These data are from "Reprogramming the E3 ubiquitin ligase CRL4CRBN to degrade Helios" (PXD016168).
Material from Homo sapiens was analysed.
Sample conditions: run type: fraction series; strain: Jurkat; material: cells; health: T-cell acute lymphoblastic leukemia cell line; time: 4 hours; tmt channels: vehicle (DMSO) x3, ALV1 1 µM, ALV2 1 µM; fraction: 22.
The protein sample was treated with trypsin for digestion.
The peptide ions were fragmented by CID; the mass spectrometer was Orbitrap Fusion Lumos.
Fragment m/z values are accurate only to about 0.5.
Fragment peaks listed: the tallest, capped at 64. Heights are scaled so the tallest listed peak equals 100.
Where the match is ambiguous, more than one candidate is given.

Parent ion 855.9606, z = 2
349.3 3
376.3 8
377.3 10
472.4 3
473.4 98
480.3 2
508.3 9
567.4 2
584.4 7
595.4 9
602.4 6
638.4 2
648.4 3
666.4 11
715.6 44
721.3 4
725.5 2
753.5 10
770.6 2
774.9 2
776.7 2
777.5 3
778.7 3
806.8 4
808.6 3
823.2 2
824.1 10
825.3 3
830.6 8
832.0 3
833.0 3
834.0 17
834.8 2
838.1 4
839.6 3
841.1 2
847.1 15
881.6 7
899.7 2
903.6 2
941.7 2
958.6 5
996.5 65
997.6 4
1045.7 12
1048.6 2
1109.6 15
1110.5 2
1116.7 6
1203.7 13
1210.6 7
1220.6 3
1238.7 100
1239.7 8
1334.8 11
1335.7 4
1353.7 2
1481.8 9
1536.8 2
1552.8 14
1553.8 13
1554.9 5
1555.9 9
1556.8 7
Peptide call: [+229.1629]-FMSASQDLEPK[+229.1629] (prob. 99%)
PTMs: a TMT 6/10/11-plex tag on the N-terminus and a TMT 6/10/11-plex tag on K11
Calculated monoisotopic mass: 1709.9064 Da
Explained intensity: 78%
Bonds covered: 10 of 10
Protein match: FYN-binding protein 1 (FYB1, O15117)
Protein positions: 180-190
Organism: Homo sapiens
Residues the ladder does not order: none
Interpreted peaks: a1 349.3 | y1 376.3 | b1 377.3 | y2 473.4 | b2 508.3 | a3 567.4 | y3-H2O 584.4 | b3 595.4 | y3 602.4 | a4 638.4 | b4-H2O 648.4 | b4 666.4 | y4 715.6 | a5 725.5 | b5 753.5 | y5 830.6 | prec-H2O 2+ 847.1 | b6 881.6 | y6 958.6 | b7 996.5 | b7 isotope 997.6 | y7 1045.7 | b8 1109.6 | b8 isotope 1110.5 | y8 1116.7 | y9 1203.7 | a9 1210.6 | b9-H2O 1220.6 | b9 1238.7 | b9 isotope 1239.7 | y10 1334.8 | b10 1335.7